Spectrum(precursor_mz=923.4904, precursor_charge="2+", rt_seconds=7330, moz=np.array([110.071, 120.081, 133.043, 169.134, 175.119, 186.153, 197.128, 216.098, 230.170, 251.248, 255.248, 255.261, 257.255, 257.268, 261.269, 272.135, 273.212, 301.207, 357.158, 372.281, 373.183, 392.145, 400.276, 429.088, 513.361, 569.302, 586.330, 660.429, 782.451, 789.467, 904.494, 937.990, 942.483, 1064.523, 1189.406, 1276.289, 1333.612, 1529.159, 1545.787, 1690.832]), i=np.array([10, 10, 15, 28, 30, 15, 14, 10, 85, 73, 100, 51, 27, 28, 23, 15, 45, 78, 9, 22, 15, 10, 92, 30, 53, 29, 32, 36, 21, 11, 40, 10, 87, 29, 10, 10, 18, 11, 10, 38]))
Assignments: 175.119 (y1 +R); 586.330 (y5); 782.451 (y7 +PV); 942.483 (y8 +C(+57.02)); 1333.612 (y11 +FED); 1545.787 (y13 +VI); 301.207 (b1 +(+229.16)-A); 400.276 (b2 +V); 513.361 (b3 +I); 660.429 (b4 +F); 789.467 (b5 +E); 904.494 (b6 +D); 1064.523 (b7 +C(+57.02)); 272.135 (y2-NH3); 373.183 (y3-NH3); 569.302 (y5-NH3); 273.212 (a1); 372.281 (a2); 169.134 (internal-PV-CO); 197.128 (internal-PV); 216.098 (internal-TN); 357.158 (internal-C(+57.02)PV); 392.145 (internal-FED); 120.081 (immonium F); 133.043 (immonium C(cam)); 230.170 (whole tag)
Peptide call: (+229.16)-AVIFEDC(+57.02)PVPVTNR (confidence 99%)
Mods: a TMT 6/10/11-plex tag on the N-terminus and carbamidomethylation on C7
Chemical formula: C79[13C]4H133N20[15N]O24S
Monoisotopic mass: 1844.9658 Da
Intensity explained: 66%
Bond coverage: 9 of 13
Organism: Cyprinodon variegatus
Residues the ladder does not order: P8-V9, P10-N13

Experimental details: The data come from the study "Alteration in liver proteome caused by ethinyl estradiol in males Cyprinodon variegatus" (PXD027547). Taxonomy: Cyprinodon variegatus. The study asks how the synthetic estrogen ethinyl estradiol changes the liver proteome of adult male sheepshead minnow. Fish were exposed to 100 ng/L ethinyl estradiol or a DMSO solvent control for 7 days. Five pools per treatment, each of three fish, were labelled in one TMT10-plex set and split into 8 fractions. Sample details: run type: fraction series; material: liver; sex: male; TMT mix: 5 ethinyl estradiol 100 ng/L pools and 5 solvent control (DMSO) pools; time: 7 days exposure. Proteolysis: trypsin. The mass spectrometer used for acquisition was LTQ Orbitrap Elite.